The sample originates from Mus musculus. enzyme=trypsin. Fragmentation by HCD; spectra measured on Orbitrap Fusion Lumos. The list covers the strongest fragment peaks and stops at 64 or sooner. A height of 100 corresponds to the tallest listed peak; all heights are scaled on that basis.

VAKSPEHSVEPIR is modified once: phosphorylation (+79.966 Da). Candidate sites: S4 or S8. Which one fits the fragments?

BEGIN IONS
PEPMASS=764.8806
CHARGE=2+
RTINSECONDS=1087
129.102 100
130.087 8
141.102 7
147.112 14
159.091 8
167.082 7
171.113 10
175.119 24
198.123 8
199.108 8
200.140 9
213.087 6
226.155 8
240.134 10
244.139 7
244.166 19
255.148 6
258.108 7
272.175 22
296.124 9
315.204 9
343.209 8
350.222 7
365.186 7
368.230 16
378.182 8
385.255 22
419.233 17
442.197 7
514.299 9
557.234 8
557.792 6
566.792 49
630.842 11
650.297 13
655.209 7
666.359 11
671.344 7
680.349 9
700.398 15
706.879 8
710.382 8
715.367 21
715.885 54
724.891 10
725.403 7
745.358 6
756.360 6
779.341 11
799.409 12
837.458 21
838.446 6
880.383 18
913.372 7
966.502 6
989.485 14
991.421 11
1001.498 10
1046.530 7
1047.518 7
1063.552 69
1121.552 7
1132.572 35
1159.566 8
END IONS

Site assignment: S4 (VAKS[Phospho]PEHSVEPIR). Looking at y7^2+ at 419.233, y7 at 837.458 and y9 at 1063.552, the match is with S4, not with S8.

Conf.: very strong, 99%
Marked peaks: 171.113 [b2] | 175.119 [y1] | 200.140 [internal AK] | 368.230 [b4-98] | 385.255 [y3] | 419.233 [y7^2+] | 514.299 [y4] | 566.792 [y10-98^2+] | 630.842 [y11-98^2+] | 666.359 [y12-98^2+] | 700.398 [y6] | 715.885 [prec-98^2+] | 756.360 [prec-17^2+] | 837.458 [y7] | 966.502 [y8] | 1046.530 [b10-98] | 1063.552 [y9] | 1132.572 [y10-98]